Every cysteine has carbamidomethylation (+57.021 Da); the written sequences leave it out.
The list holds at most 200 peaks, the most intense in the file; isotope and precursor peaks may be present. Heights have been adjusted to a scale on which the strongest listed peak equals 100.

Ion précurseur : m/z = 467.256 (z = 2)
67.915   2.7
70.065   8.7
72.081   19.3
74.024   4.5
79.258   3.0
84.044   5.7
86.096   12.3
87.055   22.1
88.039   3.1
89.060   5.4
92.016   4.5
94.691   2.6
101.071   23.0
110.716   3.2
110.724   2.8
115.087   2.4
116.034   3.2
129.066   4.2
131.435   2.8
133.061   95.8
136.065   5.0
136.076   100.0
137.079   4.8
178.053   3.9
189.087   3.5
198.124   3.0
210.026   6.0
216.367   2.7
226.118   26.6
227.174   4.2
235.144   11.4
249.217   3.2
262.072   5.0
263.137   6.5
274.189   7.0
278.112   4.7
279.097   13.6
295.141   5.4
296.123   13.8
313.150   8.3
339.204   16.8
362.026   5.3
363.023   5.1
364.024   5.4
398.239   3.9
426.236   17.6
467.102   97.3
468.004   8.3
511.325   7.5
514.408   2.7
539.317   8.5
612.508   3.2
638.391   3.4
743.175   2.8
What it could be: {"SPQLLVYN": "98%"}
Chemical formula: C43H68N10O13 | Measured neutral mass: 932.497 Da
Ions assigned: 70.07 [immonium P], 72.08 [immonium V], 84.04 [immonium Q-NH3], 86.10 [immonium L/I], 87.06 [immonium N], 101.07 [immonium Q], 116.03 [y1-NH3], 133.06 [y1], 136.08 [immonium Y], 137.08 [immonium Y M+1], 198.12 [internal PQ-CO], 226.12 [internal PQ], 227.17 [internal LL], 235.14 [internal VY-CO], 263.14 [internal VY], 278.11 [y2-H2O], 279.10 [y2-NH3], 295.14 [b3-H2O], 296.12 [y2], 313.15 [b3], 339.20 [internal PQL], 398.24 [a4], 426.24 [b4], 511.33 [a5], 539.32 [b5], 638.39 [b6]

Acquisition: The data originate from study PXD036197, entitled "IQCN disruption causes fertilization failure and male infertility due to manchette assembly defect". Species of origin: Mus musculus. The study examines how loss of the IQ-motif protein IQCN causes sperm head defects and fertilization failure. Calmodulin was immunoprecipitated from testes of wild-type and Iqcn knockout mice (two per group) and co-precipitated proteins were quantified label-free by LC-MS to find calmodulin-binding proteins altered by IQCN loss. Sample details: strain: C57BL/6J; material: testis; time: 8 weeks of age; extract: calmodulin immunoprecipitation eluate. Proteolytic enzyme: trypsin. Acquisition instrument: Q Exactive HF. Peaks come from MaxQuant's processed lists, in which most multiply charged fragments are given as 1+.